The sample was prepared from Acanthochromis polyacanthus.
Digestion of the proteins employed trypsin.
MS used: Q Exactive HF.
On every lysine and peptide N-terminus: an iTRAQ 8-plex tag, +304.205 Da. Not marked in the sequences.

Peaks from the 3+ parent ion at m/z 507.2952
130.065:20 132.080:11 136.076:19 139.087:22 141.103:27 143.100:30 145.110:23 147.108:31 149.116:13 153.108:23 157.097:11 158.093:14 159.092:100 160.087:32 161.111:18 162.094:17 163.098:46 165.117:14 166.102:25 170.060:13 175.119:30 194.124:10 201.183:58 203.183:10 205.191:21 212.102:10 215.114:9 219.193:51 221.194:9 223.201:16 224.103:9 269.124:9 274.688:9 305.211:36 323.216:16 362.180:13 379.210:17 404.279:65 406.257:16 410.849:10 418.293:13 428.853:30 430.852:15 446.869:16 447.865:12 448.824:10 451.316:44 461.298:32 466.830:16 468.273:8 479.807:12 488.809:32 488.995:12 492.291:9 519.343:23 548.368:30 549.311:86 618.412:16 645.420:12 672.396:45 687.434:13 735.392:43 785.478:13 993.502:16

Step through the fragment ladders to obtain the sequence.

For precursor m/z 507.2952 and charge 3+: neutral mass 1518.864 Da.

y ions read from the C-terminal end; the starting point is water plus a proton (19.018):
y1 175.119: +156.101 = R
y3 379.210: +204.091 = tentatively F + G, order unknown
y4 492.291: +113.081 = L/I
y5 549.311: +57.020 = G
y6 735.392: +186.081 = W
Last y ion to MH+: 784.48 = an open gap

b series (read from the N-terminus; start 1.007, a proton):
b1 404.279: +403.272 = V with the terminal +304.21
b2 461.298: +57.019 = G
b4 672.396: +211.098 = tentatively N + P, order unknown
b5 785.478: +113.082 = L/I

These steps get as far as VG[211.098]LWGL[204.091]R, leaving the gaps open. I and L are not distinguished.

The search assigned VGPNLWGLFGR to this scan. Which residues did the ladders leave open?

211.098 Da is PN, whose residues add up to 211.096.
204.091 Da is FG, whose residues add up to 204.090.
Total: 1518.861 Da calculated, 1518.864 Da from the precursor.

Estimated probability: 99%
What each peak is:
| m/z | ion |
|---|---|
| 175.12 | y1 |
| 379.21 | y3 |
| 492.29 | y4 |
| 549.31 | y5 |
| 735.39 | y6 |
| 404.28 | b1 |
| 461.30 | b2 |
| 672.40 | b4 |
| 785.48 | b5 |
| 158.09 | y1-17 |
| 215.11 | y2-17 |
| 362.18 | y3-17 |
| 269.12 | internal-GPN |
| 159.09 | immonium W |
| 305.21 | whole tag |